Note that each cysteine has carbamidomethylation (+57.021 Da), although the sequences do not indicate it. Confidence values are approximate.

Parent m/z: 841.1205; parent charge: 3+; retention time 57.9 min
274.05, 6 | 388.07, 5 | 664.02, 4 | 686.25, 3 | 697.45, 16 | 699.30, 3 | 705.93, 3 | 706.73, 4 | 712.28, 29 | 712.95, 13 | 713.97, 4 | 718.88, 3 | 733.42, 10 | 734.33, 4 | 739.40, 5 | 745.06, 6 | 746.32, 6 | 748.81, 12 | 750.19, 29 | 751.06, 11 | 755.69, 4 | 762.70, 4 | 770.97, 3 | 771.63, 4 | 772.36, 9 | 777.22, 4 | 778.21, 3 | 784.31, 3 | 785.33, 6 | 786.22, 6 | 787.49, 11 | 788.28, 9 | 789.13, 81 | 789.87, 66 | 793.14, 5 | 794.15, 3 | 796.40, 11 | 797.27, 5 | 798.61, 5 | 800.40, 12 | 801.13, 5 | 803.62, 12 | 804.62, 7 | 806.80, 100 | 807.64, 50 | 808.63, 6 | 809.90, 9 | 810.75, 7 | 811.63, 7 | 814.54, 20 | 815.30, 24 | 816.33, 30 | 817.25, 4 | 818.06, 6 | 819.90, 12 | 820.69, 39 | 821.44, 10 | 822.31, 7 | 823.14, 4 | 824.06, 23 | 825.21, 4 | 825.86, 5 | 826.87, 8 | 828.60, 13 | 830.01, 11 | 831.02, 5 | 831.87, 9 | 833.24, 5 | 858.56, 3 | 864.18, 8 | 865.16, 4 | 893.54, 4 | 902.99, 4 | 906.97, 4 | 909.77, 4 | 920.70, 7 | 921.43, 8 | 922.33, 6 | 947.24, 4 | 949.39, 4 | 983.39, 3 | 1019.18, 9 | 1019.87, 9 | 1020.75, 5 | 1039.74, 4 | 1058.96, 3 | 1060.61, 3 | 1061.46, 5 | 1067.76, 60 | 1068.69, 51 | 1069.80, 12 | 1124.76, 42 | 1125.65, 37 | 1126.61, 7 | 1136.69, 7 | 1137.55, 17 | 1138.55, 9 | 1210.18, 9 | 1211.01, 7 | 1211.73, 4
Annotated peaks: none
Candidate peptides: none found
Precursor neutral mass: 2520.340 Da

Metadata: Experimental condition: material: liver. The peptides result from digestion with trypsin. Precursor fragmentation: CID. Low-resolution MS/MS; allow 0.5 m/z on fragment masses.